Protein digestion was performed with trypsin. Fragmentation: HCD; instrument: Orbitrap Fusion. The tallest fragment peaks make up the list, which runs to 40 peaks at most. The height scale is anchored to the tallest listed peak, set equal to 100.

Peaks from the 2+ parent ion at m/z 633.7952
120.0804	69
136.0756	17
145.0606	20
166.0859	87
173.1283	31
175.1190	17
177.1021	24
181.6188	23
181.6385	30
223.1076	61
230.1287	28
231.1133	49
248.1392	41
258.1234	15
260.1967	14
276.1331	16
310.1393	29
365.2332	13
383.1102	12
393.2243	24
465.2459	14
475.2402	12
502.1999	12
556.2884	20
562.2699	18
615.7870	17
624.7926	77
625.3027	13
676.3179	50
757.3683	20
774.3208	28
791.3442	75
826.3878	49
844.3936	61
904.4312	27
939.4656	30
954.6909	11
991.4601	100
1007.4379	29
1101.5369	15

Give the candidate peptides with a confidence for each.
QFSLDNSWNR (99%)

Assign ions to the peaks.
120.0804 [immonium F]; 175.1190 [y1]; 248.1392 [a2]; 258.1234 [b2-H2O]; 276.1331 [b2]; 475.2402 [y3]; 562.2699 [y4]; 624.7926 [precursor-H2O(2+)]; 676.3179 [y5]; 774.3208 [y6-NH3]; 791.3442 [y6]; 904.4312 [y7]; 991.4601 [y8]

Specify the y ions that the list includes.
y1, y3, y4, y5, y6, y7 and y8.

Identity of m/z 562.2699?
The identity of the m/z 562.2699 peak is y4: the last 4 residues (SWNR), charge 1+.

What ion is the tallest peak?
The peak at m/z 991.4601 is y8: the last 8 residues (SLDNSWNR), charge 1+.

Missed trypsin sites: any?
No missed sites.